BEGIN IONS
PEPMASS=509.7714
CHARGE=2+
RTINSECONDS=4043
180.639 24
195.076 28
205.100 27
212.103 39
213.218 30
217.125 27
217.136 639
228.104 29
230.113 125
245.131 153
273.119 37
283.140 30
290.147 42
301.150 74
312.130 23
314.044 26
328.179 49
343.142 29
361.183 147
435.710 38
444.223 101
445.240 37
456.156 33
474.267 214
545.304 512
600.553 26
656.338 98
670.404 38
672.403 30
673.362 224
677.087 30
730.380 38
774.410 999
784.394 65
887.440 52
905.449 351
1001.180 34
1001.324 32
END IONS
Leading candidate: IMTQALADR, very strong
Mods: none
Explained intensity: 86%
Bond coverage: 7 of 8
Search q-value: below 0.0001
From protein: Methionine synthase (metH, Q8KBD1)
Residues: 1087-1095
Species: Chlorobaculum tepidum
Measured neutral mass: 1017.528 Da
Residues the ladder does not order: D8-R9
Annotation: 212.103 internal TQ-H2O; 217.136 a2; 230.113 internal TQ; 245.131 b2; 273.119 y2-NH3; 283.140 internal TQA-H2O; 290.147 y2; 301.150 internal TQA; 328.179 y6-H2O^2; 361.183 y3; 444.223 y8-H2O^2; 474.267 y4; 545.304 y5; 656.338 y6-NH3; 673.362 y6; 774.410 y7; 887.440 y8-H2O; 905.449 y8

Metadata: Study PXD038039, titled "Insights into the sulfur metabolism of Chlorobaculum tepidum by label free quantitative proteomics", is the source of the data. Source organism: Chlorobaculum tepidum TLS. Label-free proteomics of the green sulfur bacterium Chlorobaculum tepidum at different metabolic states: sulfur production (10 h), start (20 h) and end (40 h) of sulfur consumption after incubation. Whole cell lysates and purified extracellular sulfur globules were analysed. Sample details: material: whole cell lysate; time: 20 hours post incubation. The enzyme used for digestion was trypsin. The method of fragmentation was HCD.